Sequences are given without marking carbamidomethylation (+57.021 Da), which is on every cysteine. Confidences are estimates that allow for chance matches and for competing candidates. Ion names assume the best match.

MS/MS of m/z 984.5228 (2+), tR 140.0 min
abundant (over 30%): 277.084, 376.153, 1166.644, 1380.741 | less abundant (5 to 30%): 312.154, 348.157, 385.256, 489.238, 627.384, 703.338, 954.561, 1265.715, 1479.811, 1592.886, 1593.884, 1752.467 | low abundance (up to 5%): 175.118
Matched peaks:
ion	m/z
y1 +R	175.12
y3 +PL	385.26
y5 +LE	627.38
y8 +VID	954.56
y10 +PD	1166.64
y11 +V	1265.72
y12 +D	1380.74
y13 +V	1479.81
y14 +L	1592.89
b2 +M(ox)E	277.08
b3 +V	376.15
b4 +L	489.24
b6 +VD	703.34
b3-64	312.15
a3	348.16
y14 iso1	1593.88
Peptide call: M(ox)EVLVDVPDVIDLEPLR
Conf.: 0.99
Formula: C87H146N20O29S | Calculated mass: 1967.0285 Da | Intensity explained: 99% | Bond coverage: 10 of 16 | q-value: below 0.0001 | Species: Chlamydomonas reinhardtii | Order not fixed by the main ion series: M1-E2, P8-D9, V10-D12, L13-E14, P15-L16

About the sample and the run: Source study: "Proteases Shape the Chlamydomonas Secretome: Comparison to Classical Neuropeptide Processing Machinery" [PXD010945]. Source organism: Chlamydomonas reinhardtii. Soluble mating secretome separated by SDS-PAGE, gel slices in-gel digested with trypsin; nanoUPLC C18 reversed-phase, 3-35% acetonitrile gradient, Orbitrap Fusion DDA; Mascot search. Sample details: material: soluble secretome of mating gametes; extract: SDS-PAGE gel slice, tryptic digest. Digestion was done with trypsin. MS instrument: Orbitrap Fusion.